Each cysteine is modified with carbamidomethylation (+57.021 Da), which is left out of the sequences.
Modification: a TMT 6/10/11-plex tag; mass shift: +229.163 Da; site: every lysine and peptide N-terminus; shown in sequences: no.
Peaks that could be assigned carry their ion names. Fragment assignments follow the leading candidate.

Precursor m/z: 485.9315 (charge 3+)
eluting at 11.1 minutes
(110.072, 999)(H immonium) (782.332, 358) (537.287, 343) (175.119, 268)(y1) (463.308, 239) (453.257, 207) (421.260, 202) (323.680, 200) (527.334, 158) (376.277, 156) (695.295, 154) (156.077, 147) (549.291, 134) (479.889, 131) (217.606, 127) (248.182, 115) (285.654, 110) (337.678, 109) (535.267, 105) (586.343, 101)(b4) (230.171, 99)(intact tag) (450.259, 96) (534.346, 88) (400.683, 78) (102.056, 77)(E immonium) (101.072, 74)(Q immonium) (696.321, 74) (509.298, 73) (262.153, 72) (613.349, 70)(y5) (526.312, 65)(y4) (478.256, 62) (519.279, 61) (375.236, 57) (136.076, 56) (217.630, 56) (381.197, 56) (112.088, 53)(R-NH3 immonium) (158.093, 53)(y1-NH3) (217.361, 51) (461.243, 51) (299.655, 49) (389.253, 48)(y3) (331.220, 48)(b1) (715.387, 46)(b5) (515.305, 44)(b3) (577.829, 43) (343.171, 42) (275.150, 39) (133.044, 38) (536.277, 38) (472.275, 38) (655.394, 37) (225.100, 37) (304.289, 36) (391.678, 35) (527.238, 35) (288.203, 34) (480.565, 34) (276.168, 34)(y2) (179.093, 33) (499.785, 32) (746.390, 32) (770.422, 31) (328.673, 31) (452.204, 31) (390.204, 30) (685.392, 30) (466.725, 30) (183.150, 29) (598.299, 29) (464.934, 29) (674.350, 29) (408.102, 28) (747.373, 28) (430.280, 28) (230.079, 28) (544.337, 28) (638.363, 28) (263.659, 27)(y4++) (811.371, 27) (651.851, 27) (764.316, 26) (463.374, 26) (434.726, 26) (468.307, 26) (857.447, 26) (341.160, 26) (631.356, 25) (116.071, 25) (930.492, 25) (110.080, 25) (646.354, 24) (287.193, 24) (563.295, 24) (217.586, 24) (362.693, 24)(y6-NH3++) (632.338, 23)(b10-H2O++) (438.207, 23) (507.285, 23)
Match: TPSAEQSHITR 0.99
Elemental formula: C58[13C]4H103N18[15N]O21
Protein match: Mitogen activated protein kinase binding protein 1 (Mapkbp1, D3ZSY0)
Location: 1438-1448
Protein's organism: Rattus norvegicus
Precursor neutral mass: 1454.773 Da
Residues the ladder does not order: P2-S3
Likely interfering peptide: GYSHSCCLSR, charge 3, m/z 485.89; its peaks: 262.153 y2, 375.236 y3, 450.259 b2, 535.267 y4, 537.287 b3, 674.350 b4, 695.295 y5, 782.332 y6

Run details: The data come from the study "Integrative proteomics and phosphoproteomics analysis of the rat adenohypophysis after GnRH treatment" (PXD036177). organism=Rattus norvegicus. Proteins were subjected to digestion with trypsin. The measurements used Q Exactive HF as the mass spectrometer and HCD for fragmentation.